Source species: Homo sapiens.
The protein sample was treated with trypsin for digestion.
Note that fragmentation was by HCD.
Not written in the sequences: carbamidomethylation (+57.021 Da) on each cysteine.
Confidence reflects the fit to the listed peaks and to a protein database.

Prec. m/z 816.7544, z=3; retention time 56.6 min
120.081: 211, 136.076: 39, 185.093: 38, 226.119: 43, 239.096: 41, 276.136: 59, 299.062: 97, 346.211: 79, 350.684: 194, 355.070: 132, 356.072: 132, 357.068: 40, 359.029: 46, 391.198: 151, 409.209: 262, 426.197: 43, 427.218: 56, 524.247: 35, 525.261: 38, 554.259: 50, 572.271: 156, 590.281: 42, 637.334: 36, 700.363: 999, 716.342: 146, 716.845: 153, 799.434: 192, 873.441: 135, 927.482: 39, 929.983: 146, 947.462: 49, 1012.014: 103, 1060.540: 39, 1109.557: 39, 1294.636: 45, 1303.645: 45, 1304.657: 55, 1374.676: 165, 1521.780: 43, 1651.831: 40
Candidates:
1) (-17.03)-QLTTYLTDRIDAFQVPQEAQK [90%]
PTMs: cyclisation to pyroglutamate on the N-terminus | Calculated mass: 2447.2333 Da | Bonds covered: 9 of 20 | Species: Homo sapiens | Order taken from the database: Q1-T4, T7-D11, P16-E18, A19-K21
Fragment matches: 346.211 y3, 700.363 y6, 350.684 y6++, 799.434 y7, 927.482 y8, 873.441 y15++, 929.983 y16++, 427.218 b4, 590.281 b5, 1303.645 b11, 1374.676 b12, 1521.780 b13, 409.209 b4-H2O, 572.271 b5-H2O, 226.119 int(PQ), 276.136 int(FQ), 426.197 int(PQEA), 554.259 int(PQEAQ), 120.081 immonium F, 136.076 immonium Y, 1304.657 b11 isotope